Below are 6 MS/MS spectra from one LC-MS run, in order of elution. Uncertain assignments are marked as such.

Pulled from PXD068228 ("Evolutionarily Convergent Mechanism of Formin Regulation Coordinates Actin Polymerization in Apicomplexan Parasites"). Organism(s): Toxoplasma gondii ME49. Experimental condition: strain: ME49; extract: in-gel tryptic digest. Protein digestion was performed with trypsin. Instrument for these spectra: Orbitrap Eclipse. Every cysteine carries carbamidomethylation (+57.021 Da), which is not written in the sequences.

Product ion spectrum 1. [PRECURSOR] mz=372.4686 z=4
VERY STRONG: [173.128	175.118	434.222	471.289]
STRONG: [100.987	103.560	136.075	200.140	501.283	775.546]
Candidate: KRTDKPTLICVR - 65%
Annotated peaks: 175.12: y1, 434.22: y3, 501.28: b4

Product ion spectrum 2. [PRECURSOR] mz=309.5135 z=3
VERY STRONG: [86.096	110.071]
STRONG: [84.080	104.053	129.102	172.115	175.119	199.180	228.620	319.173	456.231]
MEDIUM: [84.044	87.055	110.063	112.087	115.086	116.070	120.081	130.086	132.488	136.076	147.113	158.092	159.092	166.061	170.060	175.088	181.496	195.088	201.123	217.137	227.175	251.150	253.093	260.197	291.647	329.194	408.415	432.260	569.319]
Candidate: MILIHGSR - 70%
Annotated peaks: 86.10: imm. L/I, 104.05: imm. M, 110.07: imm. H, 112.09: imm. R-17, 158.09: y1-17, 175.12: y1, 195.09: int. HG, 199.18: int. IL-28, 217.14: a2, 227.18: int. IL, 228.62: y4^2, 251.15: int. IH, 319.17: y3, 456.23: y4, 569.32: y5

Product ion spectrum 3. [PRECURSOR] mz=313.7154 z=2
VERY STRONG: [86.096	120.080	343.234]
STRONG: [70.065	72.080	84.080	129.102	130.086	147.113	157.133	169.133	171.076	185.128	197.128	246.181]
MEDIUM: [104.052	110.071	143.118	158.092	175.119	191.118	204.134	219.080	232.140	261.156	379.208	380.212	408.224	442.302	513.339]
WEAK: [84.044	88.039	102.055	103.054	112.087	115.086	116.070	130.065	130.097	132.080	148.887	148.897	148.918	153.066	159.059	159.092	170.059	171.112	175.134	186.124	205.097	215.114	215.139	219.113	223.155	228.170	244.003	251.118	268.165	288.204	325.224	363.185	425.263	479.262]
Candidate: no confident match

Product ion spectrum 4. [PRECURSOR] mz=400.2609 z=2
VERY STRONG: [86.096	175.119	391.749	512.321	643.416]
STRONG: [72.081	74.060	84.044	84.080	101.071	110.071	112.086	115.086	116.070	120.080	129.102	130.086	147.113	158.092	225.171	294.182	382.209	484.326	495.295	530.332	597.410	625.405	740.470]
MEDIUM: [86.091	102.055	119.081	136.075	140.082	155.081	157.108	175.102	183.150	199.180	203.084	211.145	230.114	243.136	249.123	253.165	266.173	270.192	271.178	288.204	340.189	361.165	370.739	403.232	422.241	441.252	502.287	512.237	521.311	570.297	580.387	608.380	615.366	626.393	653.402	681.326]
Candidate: none found

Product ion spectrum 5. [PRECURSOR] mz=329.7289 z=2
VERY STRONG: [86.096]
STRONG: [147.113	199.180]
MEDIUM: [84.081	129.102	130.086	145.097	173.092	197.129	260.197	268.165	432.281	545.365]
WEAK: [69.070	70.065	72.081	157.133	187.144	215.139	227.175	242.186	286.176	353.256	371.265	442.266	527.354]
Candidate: unknown

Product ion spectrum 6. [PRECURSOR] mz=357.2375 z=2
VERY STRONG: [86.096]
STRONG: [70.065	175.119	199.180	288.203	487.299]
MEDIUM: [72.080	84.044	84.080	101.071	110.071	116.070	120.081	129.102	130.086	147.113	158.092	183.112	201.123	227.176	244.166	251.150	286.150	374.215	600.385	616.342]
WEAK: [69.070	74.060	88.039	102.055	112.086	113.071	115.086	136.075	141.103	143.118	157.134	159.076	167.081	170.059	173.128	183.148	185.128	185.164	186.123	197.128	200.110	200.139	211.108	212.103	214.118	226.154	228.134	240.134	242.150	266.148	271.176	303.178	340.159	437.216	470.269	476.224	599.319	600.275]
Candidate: ILLAGAR - 40%; LLLAGAR - 40%
Annotated peaks, taking the likeliest candidate: 86.10: imm. L/I, 112.09: imm. R-17, 157.13: int. LA-28, 158.09: y1-17, 175.12: y1, 185.13: int. LA, 199.18: a2, 227.18: b2, 242.15: int. LAG, 286.15: y3-17, 303.18: y3, 374.22: y4, 470.27: y5-17, 487.30: y5, 600.39: y6